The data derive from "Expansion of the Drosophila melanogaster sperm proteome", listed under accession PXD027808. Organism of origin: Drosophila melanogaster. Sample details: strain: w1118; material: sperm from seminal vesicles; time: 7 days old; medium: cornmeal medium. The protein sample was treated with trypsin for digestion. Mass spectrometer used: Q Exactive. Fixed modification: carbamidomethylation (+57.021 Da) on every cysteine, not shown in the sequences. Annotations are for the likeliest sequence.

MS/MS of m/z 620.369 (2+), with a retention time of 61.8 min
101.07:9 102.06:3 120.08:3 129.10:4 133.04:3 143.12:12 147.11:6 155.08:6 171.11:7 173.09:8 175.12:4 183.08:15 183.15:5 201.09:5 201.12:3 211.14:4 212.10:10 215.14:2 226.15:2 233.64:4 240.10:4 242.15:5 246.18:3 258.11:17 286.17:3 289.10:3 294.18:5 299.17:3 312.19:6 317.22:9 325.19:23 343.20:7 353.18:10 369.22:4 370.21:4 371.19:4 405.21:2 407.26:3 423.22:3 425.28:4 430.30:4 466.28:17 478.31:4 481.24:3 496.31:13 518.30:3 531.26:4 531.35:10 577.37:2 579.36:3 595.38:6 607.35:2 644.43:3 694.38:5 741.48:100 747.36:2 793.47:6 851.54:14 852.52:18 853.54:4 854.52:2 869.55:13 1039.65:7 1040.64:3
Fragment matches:
y7 741.48
y8-NH3 852.52
b3 258.11
b2-H2O 183.08
y8-H2O 851.54
y8 869.55
internal-PITIA 496.31
internal-GL-CO 143.12
y5 531.35
b4-H2O 353.18
y3 317.22
imm(Q) 101.07
a2 173.09
internal-GL 171.11
a4 343.20
y10 1039.65
internal-PITIAV 595.38
internal-PIT 312.19
y1 147.11
b2 201.09
internal-PIT-H2O 294.18
internal-LQ 242.15
internal-PI-CO 183.15
y4 430.30
y1-H2O 129.10
internal-AGLQ 370.21
internal-PITI 425.28
internal-PI 211.14
b4 371.19
b3-H2O 240.10
internal-GLQ 299.17
a1 102.06
y2 246.18
y6 644.43
b5-H2O 481.24
internal-TIA 286.17
internal-IT 215.14
Proposed sequence: EAGLQPITIAVK - 99%
Matched intensity: 73%
Bond coverage: 10 of 11
Neutral mass: 1238.723 Da
Order not fixed by the main ion series: E1-A2